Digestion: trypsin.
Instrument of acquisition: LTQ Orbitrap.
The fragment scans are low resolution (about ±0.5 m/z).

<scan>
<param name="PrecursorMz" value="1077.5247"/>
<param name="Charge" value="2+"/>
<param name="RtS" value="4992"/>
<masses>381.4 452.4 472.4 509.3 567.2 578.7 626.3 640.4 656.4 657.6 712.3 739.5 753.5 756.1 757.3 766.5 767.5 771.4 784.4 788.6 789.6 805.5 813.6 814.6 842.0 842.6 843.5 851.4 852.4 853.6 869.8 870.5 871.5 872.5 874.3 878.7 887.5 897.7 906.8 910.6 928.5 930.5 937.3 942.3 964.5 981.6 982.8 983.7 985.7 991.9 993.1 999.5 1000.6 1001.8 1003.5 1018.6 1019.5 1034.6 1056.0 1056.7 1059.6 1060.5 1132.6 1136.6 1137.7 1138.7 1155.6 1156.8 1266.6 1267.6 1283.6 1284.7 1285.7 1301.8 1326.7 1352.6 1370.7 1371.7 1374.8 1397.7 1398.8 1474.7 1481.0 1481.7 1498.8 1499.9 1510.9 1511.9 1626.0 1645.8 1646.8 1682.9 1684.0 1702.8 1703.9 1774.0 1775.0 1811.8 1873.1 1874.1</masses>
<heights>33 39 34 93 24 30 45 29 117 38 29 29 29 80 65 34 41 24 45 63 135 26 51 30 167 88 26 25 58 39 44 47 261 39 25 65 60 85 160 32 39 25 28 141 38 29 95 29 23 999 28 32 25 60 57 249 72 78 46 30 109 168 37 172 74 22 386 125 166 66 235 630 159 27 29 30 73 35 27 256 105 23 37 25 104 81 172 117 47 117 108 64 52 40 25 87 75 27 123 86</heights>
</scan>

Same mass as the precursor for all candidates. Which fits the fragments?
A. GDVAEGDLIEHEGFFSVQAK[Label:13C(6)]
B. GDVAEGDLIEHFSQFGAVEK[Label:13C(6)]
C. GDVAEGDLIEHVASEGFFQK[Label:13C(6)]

B, sequence GDVAEGDLIEHFSQFGAVEK[Label:13C(6)].

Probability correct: 99%
Peak labels: {"381.4": "y3+ +VEK[Label:13C(6)]", "452.4": "y4+ +A", "509.3": "y5+ +G", "656.4": "y6+ +F", "784.4": "y7+ +Q", "871.5": "y8+ +S", "1018.6": "y9+ +F", "1155.6": "y10+ +H", "1284.7": "y11+ +E", "1397.7": "y12+ +I", "1510.9": "y13+ +L", "756.1": "y13++", "1626.0": "y14+ +D", "813.6": "y14++", "1682.9": "y15+ +G", "842.0": "y15++", "906.8": "y16++ +E", "942.3": "y17++ +A", "991.9": "y18++ +V", "870.5": "b9+", "999.5": "b10+ +E", "1136.6": "b11+ +H", "1283.6": "b12+ +F", "1370.7": "b13+ +S", "1498.8": "b14+ +Q", "1645.8": "b15+ +F", "1702.8": "b16+ +G", "1774.0": "b17+ +A", "766.5": "y7-H2O+", "767.5": "y7-NH3+", "897.7": "y16-H2O++", "982.8": "y18-H2O++", "626.3": "b7-H2O+", "739.5": "b8-H2O+", "981.6": "b10-H2O+", "1352.6": "b13-H2O+", "1481.7": "b14-NH3+", "1266.6": "y11-H2O+ or b12-NH3+", "657.6": "y6+ 13C", "872.5": "y8+ 13C", "1019.5": "y9+ 13C", "1156.8": "y10+ 13C", "1285.7": "y11+ 13C", "1371.7": "b13+ 13C", "1398.8": "y12+ 13C", "1499.9": "b14+ 13C", "1511.9": "y13+ 13C", "1646.8": "b15+ 13C", "1684.0": "y15+ 13C", "1703.9": "b16+ 13C", "1775.0": "b17+ 13C"}